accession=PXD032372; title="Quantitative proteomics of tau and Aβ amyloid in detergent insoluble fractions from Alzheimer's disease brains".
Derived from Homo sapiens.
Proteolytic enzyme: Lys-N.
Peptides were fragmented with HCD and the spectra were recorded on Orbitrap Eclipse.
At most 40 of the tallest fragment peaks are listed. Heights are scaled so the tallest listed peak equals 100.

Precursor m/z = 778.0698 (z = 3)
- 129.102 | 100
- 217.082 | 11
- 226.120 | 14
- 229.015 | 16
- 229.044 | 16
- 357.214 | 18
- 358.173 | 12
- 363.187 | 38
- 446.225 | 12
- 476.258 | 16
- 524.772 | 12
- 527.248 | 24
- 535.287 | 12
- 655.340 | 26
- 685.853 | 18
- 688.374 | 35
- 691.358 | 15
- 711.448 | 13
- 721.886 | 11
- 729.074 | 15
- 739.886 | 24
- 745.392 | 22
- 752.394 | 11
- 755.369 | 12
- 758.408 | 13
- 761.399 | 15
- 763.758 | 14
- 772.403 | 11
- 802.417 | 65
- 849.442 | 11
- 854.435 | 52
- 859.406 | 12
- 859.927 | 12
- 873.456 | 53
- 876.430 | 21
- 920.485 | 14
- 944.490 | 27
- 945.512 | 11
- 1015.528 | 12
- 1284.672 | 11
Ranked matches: {"AQKPSQDVPPPATAAAGGPPHPQL": "90%"}
PTMs: none | Monoisotopic mass: 2331.1971 Da | Error: -4.1 ppm | Cleavages seen: 11 of 23 | From protein: Synapsin-1 (SYN1, P17600) | Protein positions: 637-660 | Organism: Homo sapiens | Measured neutral mass: 2331.188 Da | Cleavage: one end was not made by the enzyme | Order not fixed by the main ion series: A1-D7, P11-T13, P19-H21, P22-L24
Ions assigned: 802.42 is y8 | 873.46 is y9 | 854.44 is b8 | 688.37 is y6 | 944.49 is y10 | 739.89 is y16 2+ | 745.39 is y7 | 357.21 is y3 | 685.85 is b14-H2O 2+ | 476.26 is y4-H2O | 691.36 is y15 2+ | 226.12 is internal-PQ | 755.37 is b7 | 1015.53 is y11 | 524.77 is b10 2+ | 535.29 is internal-PPPATA | 1284.67 is y14 | 772.40 is parent-NH3 3+